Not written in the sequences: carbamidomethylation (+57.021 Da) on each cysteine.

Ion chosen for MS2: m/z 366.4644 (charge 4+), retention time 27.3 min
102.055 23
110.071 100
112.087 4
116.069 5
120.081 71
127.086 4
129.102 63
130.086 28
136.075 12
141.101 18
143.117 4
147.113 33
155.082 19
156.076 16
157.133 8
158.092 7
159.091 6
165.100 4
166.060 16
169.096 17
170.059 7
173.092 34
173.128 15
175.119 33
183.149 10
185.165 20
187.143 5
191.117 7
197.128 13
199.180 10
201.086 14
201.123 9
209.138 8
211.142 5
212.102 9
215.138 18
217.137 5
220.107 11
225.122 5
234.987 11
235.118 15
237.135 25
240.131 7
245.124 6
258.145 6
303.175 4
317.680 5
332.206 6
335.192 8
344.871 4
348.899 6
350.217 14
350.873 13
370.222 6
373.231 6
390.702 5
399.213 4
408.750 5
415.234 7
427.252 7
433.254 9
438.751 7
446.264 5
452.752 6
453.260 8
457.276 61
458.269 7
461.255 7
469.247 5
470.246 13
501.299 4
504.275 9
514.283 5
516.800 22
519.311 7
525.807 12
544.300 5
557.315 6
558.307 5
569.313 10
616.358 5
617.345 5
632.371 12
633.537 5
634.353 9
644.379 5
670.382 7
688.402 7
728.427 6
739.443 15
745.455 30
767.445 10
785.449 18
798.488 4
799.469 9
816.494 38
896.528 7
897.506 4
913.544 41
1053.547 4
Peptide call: AELVHPALERSLK [almost certain]
PTMs: none
Explained intensity: 43%
Bonds covered: 7 of 12
Precursor neutral mass: 1461.828 Da
Order not shown by the fragments: A1-E2, L3-V4, E9-L12
What each peak is:
| m/z | ion |
|---|---|
| 102.06 | immonium E |
| 110.07 | immonium H |
| 112.09 | immonium R-NH3 |
| 129.10 | y1-H2O |
| 130.09 | y1-NH3 |
| 147.11 | y1 |
| 173.09 | a2 |
| 201.09 | b2 |
| 350.22 | int LVH |
| 350.87 | y9^3 |
| 373.23 | y6^2 |
| 408.75 | y7^2 |
| 457.28 | y8^2 |
| 516.80 | y9-H2O^2 |
| 525.81 | y9^2 |
| 632.37 | y5 |
| 728.43 | y6-NH3 |
| 745.46 | y6 |
| 798.49 | y7-H2O |
| 799.47 | y7-NH3 |
| 816.49 | y7 |
| 913.54 | y8 |

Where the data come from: Conditions of this sample: run type: standard. The fragments were produced by HCD. The sample consists of synthetic peptides.